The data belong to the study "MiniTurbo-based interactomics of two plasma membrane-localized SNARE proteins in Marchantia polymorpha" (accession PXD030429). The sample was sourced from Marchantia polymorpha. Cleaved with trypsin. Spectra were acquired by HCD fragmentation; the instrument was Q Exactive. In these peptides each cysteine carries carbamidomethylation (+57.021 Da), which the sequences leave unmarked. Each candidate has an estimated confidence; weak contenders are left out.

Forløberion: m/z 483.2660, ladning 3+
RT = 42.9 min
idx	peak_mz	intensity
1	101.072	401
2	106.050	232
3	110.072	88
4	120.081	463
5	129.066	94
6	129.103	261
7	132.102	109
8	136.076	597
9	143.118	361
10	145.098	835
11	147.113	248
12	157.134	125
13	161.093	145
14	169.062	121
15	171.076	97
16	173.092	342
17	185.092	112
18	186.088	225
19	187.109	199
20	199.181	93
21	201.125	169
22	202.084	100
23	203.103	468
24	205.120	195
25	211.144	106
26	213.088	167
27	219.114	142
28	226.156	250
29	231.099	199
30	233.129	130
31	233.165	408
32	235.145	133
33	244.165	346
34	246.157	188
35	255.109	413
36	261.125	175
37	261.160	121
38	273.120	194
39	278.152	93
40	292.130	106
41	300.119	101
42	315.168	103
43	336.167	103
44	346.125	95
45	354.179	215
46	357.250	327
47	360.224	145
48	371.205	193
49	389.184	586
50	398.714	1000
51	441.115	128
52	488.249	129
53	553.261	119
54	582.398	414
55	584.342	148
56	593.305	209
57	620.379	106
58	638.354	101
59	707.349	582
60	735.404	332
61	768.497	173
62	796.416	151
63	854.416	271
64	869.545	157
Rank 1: TATSSMTSVPKPLK (prob. 0.90)
Theoretical neutral mass: 1446.7752 Da; Bond coverage: 6 of 13; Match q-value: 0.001
Fragment assignments:
  129.103 y1-H2O
  145.098 a2
  147.113 y1
  173.092 b2
  357.250 y3
  582.398 y5
  638.354 y12++
  768.497 y7
  869.545 y8